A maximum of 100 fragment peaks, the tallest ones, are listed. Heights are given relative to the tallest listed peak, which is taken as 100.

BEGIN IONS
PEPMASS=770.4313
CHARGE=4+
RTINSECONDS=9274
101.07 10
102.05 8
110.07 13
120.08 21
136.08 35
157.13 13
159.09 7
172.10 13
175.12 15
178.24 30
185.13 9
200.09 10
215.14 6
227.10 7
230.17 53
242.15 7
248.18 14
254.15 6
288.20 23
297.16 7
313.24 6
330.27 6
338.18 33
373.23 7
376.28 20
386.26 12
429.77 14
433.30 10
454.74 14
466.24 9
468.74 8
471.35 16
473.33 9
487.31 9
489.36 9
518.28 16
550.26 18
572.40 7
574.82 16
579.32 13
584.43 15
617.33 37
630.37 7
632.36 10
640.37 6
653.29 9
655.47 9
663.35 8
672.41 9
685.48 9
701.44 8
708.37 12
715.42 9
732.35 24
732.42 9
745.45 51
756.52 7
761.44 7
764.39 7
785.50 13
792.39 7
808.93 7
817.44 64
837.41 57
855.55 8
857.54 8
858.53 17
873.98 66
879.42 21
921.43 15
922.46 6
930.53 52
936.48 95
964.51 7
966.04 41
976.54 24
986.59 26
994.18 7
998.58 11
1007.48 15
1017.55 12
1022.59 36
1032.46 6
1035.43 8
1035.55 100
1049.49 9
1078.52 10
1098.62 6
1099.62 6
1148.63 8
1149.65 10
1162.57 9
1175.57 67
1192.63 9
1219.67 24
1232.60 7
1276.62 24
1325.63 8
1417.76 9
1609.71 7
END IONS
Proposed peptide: ALSGHLEEVVLALLK[TMT6plex]TPAQFDAEELR
Confidence: very high
Other possibilities: -
Chemical formula: C136[13C]4H229N34[15N]O42
Theoretical neutral mass: 3077.6964 Da
Precursor error: -0.1 ppm
Explained intensity: 60%
Backbone bonds with an ion: 20 of 25
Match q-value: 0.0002
Neutral mass: 3077.696 Da
Residues whose order the peaks leave open: A1-L2, S3-H5, A22-E24
Identified fragments: 101.07 imm. Q; 102.05 imm. E; 110.07 imm. H; 120.08 imm. F; 157.13 a_2; 175.12 y_1; 185.13 b_2; 230.17 cleaved tag; 254.15 b_3-H2O; 288.20 y_2; 297.16 internal PAQ; 466.24 b_5; 468.74 b_9^2+; 471.35 internal LK[TMT6plex]; 518.28 b_10^2+; 572.40 internal LK[TMT6plex]T; 574.82 b_11^2+; 579.32 b_6; 584.43 internal LLK[TMT6plex]; 617.33 y_5; 655.47 internal ALLK[TMT6plex]; 685.48 internal LLK[TMT6plex]T; 708.37 b_7; 732.35 y_6; 808.93 y_12-NH3^2+; 817.44 y_12^2+; 837.41 b_8; 873.98 y_13^2+; 879.42 y_7; 930.53 y_14^2+; 936.48 b_9; 966.04 y_15^2+; 1007.48 y_8; 1022.59 y_16^2+; 1035.55 b_10; 1078.52 y_9; 1148.63 b_11; 1175.57 y_10; 1219.67 b_12; 1276.62 y_11

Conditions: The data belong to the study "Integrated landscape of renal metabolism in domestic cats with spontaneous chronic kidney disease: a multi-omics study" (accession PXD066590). The origin of the sample is Felis catus. Experimental condition: material: kidney medulla. enzyme=trypsin. The instrument in this experiment was Orbitrap Fusion Lumos.